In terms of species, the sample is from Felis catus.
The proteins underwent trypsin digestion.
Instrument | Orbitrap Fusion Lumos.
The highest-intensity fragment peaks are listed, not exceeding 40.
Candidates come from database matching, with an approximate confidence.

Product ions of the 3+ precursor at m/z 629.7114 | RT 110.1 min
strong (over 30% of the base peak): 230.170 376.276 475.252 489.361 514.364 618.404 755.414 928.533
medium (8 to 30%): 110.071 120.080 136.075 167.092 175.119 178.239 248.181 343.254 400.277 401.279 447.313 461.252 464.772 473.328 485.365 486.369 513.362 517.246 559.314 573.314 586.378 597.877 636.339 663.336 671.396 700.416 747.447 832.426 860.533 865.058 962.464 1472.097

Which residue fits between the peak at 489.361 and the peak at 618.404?
They sit 129.043 apart, and that matches glutamate (E) (residue mass 129.043).

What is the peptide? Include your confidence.
VK[TMT6plex]ENIDVLEELK[TMT6plex], probability 99%

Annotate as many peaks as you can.
whole tag at 230.170, y1 at 376.276, b6(2+) at 464.772, y2 at 489.361, b3 at 586.378, y3 at 618.404, b4 at 700.416, y4 at 747.447, y5 at 860.533, b6 at 928.533

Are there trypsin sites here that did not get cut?
After K2; 1 in total.

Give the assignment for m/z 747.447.
m/z 747.447 represents y4, namely the last 4 residues (EELK), charge 1+.

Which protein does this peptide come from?
4-hydroxyphenylpyruvate dioxygenase (HPD, A0ABI7Z1G3), residues 310 to 321.